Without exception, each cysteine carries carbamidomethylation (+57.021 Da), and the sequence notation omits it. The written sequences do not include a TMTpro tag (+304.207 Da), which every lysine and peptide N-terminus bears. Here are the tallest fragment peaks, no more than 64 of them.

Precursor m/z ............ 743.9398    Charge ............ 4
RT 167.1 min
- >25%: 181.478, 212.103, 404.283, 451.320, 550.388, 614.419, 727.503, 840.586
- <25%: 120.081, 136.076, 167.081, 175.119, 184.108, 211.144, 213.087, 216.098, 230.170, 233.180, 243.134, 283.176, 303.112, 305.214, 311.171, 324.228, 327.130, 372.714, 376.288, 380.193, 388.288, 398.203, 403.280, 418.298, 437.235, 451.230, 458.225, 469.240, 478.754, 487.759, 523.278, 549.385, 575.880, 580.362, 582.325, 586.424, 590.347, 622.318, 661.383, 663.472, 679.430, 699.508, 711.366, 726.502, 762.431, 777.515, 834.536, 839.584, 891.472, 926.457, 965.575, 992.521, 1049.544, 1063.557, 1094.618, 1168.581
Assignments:
451.320,y1 +K
550.388,y2 +V
663.472,y3 +I
777.515,y4 +N
834.536,y5 +G
965.575,y6 +M
1094.618,y7 +E
404.283,b1 +V
614.419,b3 +PL
727.503,b4 +L
840.586,b5 +L
376.288,a1
586.424,a3
699.508,a4
184.108,int. PN-CO
211.144,int. PL
212.103,int. PN
216.098,int. SQ
243.134,int. LE
303.112,int. MGN
311.171,int. PNV
324.228,int. PLL
398.203,int. PNVS
458.225,int. LESQ
469.240,int. PNVSA
582.325,int. PNVSAL
305.214,whole tag
Top candidate: VPLLLPNVSALESQIEMGNIVK
Match confidence: high, 99%
PTMs: only the fixed ones; Chemical formula: C122[13C]14H232N28[15N]4O38S; Monoisotopic mass: 2971.7277 Da; Mass error: +0.8 ppm; Intensity explained: 71%; Backbone bonds with an ion: 11 of 21; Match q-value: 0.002; Observed mass: 2971.730 Da

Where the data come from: Species listed for the study: Homo sapiens and Mus musculus. Conditions of this sample: run type: fraction series; material: hippocampus; tmt channels: wild type and Crbn knockout mice (4 each); fraction: 7. enzyme=trypsin. Mass spectrometer: Orbitrap Eclipse. Fragmentation method: HCD.